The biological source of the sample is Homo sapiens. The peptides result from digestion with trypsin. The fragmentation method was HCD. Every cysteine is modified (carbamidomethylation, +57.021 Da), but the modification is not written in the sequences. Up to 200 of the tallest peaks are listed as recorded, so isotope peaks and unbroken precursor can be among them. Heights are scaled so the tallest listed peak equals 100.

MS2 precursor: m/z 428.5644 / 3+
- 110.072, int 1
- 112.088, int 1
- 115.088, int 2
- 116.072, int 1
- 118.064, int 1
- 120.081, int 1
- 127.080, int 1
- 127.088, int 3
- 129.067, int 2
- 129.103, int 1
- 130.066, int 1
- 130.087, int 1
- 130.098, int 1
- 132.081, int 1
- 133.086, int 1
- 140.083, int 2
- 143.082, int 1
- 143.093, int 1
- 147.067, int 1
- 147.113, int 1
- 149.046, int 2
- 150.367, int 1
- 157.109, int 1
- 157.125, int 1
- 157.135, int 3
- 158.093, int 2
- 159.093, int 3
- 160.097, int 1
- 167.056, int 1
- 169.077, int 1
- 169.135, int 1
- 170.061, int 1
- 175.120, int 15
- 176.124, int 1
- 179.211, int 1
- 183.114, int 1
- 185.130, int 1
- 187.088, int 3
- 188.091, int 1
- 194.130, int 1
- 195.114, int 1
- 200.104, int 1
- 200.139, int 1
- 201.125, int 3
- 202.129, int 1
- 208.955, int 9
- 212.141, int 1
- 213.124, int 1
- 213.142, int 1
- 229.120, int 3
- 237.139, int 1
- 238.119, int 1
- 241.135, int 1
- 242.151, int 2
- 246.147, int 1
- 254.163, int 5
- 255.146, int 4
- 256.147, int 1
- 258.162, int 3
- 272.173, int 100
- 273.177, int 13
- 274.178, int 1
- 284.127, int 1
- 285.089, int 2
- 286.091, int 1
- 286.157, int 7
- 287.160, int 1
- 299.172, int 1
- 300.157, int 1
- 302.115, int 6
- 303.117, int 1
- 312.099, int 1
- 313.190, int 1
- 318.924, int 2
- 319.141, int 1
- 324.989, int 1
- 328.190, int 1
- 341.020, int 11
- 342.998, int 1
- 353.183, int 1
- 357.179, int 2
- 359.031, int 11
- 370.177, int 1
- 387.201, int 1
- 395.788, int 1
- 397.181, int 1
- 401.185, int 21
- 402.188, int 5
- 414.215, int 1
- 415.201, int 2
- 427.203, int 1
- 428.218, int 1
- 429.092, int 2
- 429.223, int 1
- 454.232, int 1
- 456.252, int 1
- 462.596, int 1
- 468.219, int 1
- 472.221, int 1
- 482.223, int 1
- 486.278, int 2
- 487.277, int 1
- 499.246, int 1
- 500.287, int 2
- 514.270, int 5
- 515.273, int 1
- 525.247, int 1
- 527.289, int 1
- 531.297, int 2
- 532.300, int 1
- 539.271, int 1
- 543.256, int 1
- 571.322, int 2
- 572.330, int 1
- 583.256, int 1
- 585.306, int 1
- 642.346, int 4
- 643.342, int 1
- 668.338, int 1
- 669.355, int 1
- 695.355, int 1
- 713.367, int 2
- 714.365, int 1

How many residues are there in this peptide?
Residues: 11.

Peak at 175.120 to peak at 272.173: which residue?
gap=97.053; residue=proline (P); residue mass=97.053

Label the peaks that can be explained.
y(1) 175.120; y(2) 272.173; y(3) 387.201; y(4) 500.287; y(5) 571.322; b(2) 286.157; b(3) 401.185; b(4) 514.270; b(6) 713.367; y(1)-H2O 157.109; y(1)-NH3 158.093; y(2)-H2O 254.163; y(2)-NH3 255.146; y(3)-NH3 370.177; b(6)-H2O 695.355; a(2) 258.162; prec^2 642.346; AA-CO internal 115.088; AA internal 143.082; AL-CO internal 157.135; AL internal 185.130; QA internal 200.104; DL-CO internal 201.125; DL internal 229.120; LQ internal 242.151; ALD internal 300.157; WD internal 302.115; LQA internal 313.190; DLQ internal 357.179; WDL internal 415.201; DLQA internal 428.218; WDLQ internal 543.256; imm(R-NH3) 112.088; imm(W) 159.093; imm(W) 13C 160.097; y(1) 13C 176.124; DL-CO internal 13C 202.129; y(2)-NH3 13C 256.147; y(2) 13C 273.177; y(2) 13C2 274.178; b(2) 13C 287.160; WD internal 13C 303.117; b(3) 13C 402.188; DLQA internal 13C 429.223; b(4) 13C 515.273; y(5) 13C 572.330; b(6) 13C 714.365

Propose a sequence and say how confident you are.
VWDLQAALDPR, almost certain, 99%

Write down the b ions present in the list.
b2, b3, b4 and b6.